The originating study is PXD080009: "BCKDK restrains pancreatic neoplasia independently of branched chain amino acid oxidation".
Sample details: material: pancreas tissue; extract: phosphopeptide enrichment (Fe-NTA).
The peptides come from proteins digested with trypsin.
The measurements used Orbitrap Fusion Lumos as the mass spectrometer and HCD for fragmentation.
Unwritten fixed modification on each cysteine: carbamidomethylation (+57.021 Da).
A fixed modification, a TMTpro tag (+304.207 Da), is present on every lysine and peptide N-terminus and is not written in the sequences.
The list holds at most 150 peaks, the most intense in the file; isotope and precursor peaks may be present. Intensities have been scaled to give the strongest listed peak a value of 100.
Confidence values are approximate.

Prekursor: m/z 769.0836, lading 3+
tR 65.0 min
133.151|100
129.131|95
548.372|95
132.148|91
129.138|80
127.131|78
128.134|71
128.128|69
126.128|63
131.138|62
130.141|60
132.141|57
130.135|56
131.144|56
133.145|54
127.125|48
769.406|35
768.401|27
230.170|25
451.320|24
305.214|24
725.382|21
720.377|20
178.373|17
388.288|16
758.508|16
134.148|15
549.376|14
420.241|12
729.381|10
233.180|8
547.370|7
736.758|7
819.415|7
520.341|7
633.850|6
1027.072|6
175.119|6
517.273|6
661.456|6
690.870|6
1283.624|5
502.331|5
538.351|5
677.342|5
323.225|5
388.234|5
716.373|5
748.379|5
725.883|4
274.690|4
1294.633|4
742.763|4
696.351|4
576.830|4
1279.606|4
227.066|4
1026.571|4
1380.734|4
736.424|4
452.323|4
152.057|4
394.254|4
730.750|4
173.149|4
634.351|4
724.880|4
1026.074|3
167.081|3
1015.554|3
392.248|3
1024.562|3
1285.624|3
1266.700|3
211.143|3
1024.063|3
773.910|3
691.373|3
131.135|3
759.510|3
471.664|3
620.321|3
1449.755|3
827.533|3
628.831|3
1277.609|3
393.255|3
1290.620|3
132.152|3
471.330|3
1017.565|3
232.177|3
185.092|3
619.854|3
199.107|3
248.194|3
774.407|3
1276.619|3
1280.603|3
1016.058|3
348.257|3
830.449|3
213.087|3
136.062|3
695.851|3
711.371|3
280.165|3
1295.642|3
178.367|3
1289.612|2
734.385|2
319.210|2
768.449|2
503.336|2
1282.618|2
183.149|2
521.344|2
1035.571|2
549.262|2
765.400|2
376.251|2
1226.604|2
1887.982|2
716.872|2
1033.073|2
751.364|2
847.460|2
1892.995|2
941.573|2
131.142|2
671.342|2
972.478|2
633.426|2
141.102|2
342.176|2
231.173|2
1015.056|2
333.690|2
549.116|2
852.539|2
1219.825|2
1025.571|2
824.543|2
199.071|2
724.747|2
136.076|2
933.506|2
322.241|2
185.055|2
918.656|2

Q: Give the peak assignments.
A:
| m/z | ion |
|---|---|
| 451.320 | y1 +K |
| 548.372 | y2 +P |
| 274.690 | y2(2+) |
| 661.456 | y3 +L |
| 758.508 | y4 +P |
| 420.241 | b1 +D |
| 852.539 | b2 +K |
| 576.830 | b5(2+) +ENG |
| 1266.700 | b6 +N |
| 633.850 | b6(2+) |
| 1380.734 | b7 +N |
| 690.870 | b7(2+) |
| 827.533 | y5-H3PO4 |
| 941.573 | y6-H3PO4 |
| 1449.755 | b8-H3PO4 |
| 725.382 | b8-H3PO4(2+) |
| 773.910 | b9-H3PO4(2+) |
| 830.449 | b10-H3PO4(2+) |
| 392.248 | a1 |
| 824.543 | a2 |
| 736.424 | prec-H3PO4(3+) |
| 305.214 | tag ion |
| 126.128 | tag reporter |
| 127.125 | tag reporter |
| 127.131 | tag reporter |
| 128.128 | tag reporter |
| 128.134 | tag reporter |
| 129.131 | tag reporter |
| 129.138 | tag reporter |
| 130.135 | tag reporter |
| 130.141 | tag reporter |
| 131.135 | tag reporter |
| 131.138 | tag reporter |
| 131.142 | tag reporter |
| 131.144 | tag reporter |
| 132.141 | tag reporter |
| 132.148 | tag reporter |
| 132.152 | tag reporter |
| 133.145 | tag reporter |
| 133.151 | tag reporter |
| 134.148 | tag reporter |
| 452.323 | y1 iso1 |
| 549.376 | y2 iso1 |
| 634.351 | b6(2+) iso1 |
| 691.373 | b7(2+) iso1 |
| 725.883 | b8-H3PO4(2+) iso1 |
| 736.758 | prec-H3PO4(3+) iso1 |
| 759.510 | y4 iso1 |
| 774.407 | b9-H3PO4(2+) iso1 |

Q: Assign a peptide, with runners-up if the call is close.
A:
* DKENGNNS(ph)PLPK, 99%

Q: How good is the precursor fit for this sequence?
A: The error is -0.3 ppm relative to the theoretical m/z of 769.0838.

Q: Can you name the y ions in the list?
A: y1, y2, y3 and y4.

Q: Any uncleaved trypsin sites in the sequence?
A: Yes, 1; the enzyme did not cut after K2.

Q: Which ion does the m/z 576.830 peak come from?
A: m/z 576.830 is due to b5(2+), that is, the first 5 residues (DKENG), charge 2+.